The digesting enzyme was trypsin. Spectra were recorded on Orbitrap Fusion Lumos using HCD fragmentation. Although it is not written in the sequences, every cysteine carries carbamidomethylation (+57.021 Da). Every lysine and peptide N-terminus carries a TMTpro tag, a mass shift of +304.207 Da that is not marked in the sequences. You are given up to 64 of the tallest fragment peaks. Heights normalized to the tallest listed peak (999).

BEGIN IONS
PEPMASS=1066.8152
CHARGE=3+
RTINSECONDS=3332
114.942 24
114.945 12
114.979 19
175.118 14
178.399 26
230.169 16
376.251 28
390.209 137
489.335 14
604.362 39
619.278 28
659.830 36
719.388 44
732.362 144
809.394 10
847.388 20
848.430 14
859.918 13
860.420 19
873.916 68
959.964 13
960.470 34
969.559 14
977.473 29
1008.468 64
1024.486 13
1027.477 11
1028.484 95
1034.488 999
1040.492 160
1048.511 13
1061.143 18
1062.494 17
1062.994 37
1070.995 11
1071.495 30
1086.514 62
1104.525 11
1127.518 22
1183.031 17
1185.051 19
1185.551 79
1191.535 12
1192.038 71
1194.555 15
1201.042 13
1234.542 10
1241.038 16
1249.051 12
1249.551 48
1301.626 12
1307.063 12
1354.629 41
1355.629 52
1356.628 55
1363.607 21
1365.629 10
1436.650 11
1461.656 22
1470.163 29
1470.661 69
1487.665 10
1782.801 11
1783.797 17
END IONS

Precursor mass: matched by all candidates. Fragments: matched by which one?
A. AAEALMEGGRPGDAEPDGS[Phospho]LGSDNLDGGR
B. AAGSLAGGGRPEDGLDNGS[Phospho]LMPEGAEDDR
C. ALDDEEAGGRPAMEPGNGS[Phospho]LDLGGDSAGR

C (ALDDEEAGGRPAMEPGNGS[Phospho]LDLGGDSAGR). Counting the matched b and y ions gives 2 for A, 2 for B and 16 for C.

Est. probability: 99%
Annotated peaks: y8 (732.362), y4 (390.209), b14^2 (873.916), y12-98 (1086.514), y15-98 2nd isotope (1356.628), y15-98 isotope (1355.629), b4 (719.388), y15-98 (1354.629), b3 (604.362), y23-98^2 isotope (1062.994), b10^2 (659.830), y10 (960.470), b6 (977.473), b1 (376.251), y7 (619.278), y9 (847.388), b21-98^2 (1185.051), precursor-17^3 (1061.143), y19-98 isotope (1783.797), y23-98^2 (1062.494), b2 (489.335), y1 (175.118), b5 (848.430), b7 (1048.511), y26-98^2 (1249.051), y25-98^2 (1191.535), b10-17 (1301.626), b19-98^2 (1070.995), y19-98 (1782.801), b18-18^2 (1027.477), b13^2 (809.394)